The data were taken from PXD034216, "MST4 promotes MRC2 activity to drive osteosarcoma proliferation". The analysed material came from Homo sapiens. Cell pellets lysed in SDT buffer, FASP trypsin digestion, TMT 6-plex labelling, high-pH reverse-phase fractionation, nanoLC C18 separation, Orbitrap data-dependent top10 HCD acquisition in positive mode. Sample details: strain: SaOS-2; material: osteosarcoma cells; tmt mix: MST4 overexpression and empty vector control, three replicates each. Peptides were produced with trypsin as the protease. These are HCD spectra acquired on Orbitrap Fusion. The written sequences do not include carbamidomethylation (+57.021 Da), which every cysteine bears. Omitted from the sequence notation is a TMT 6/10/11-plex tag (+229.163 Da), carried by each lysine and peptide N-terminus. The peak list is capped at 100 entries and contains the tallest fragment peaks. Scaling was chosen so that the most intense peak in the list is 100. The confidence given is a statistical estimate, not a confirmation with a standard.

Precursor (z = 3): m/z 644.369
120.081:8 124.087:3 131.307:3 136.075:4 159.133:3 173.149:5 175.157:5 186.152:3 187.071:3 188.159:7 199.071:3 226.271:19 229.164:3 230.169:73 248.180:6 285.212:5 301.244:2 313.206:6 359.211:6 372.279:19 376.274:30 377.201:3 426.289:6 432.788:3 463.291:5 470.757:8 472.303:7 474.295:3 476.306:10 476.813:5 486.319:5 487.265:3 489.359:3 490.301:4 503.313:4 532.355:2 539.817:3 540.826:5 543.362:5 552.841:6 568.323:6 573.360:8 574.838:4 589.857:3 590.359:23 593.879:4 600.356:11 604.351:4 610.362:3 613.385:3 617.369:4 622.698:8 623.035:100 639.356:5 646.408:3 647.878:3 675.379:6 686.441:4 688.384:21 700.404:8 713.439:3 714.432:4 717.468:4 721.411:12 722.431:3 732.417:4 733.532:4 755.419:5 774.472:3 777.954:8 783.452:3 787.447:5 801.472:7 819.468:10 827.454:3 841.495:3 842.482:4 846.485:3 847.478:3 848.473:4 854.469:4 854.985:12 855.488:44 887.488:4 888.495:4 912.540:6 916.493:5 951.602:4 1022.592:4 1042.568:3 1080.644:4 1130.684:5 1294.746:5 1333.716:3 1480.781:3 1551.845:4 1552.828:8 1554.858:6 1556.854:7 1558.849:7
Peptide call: M(+15.99)IFDVESMKK
Match confidence: firm
PTMs: oxidation on M1
Elemental formula: C78[13C]12H150N15[15N]3O23S2
Calculated mass: 1930.0876 Da
Bonds covered: 9 of 9
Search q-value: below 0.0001
From protein: Poly [ADP-ribose] polymerase 1 (PARP1, P09874)
Position in protein: 675-684
Species: Homo sapiens
Order not fixed by the main ion series: none
Fragment ions: 120.081 -> imm F, 230.169 -> intact tag, 376.274 -> y1+, 377.201 -> b1+, 426.289 -> b2-CH4SO+, 432.788 -> y3++, 476.306 -> y4++, 540.826 -> y5++, 573.360 -> b3-CH4SO+, 590.359 -> y6++, 623.035 -> prec-CH4SO+++, 639.356 -> y7-NH3++, 647.878 -> y7++, 688.384 -> b4-CH4SO+, 721.411 -> y8++, 733.532 -> y2+, 777.954 -> y9++, 787.447 -> b5-CH4SO+, 916.493 -> b6-CH4SO+, 951.602 -> y4+, 1080.644 -> y5+, 1294.746 -> y7+